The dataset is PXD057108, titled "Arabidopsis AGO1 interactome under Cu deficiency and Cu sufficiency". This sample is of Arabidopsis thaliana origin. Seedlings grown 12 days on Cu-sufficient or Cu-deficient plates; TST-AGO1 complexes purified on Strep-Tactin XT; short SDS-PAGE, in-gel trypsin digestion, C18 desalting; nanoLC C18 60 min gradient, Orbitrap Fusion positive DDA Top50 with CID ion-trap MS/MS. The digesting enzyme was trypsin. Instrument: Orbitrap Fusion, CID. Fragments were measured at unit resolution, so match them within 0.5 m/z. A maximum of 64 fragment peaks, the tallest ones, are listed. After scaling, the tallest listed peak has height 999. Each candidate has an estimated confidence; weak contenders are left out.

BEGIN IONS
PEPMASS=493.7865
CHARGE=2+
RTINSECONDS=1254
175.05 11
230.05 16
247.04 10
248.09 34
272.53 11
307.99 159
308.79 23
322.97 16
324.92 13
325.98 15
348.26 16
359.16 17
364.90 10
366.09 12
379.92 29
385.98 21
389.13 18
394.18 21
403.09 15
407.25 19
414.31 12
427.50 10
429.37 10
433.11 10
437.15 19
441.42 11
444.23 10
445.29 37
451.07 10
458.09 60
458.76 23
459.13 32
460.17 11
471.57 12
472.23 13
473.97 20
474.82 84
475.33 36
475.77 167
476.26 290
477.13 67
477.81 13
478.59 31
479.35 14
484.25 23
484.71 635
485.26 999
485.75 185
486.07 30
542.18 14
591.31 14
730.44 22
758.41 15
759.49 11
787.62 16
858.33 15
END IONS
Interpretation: NDLAQKVAK - 30%; else QQLGDKVAK - 25%
More than one peptide fits the precursor and some of the fragments.
Observed mass: 985.558 Da
Identified fragments, taking the likeliest candidate: 445.29: y4, 485.26: parent-H2O++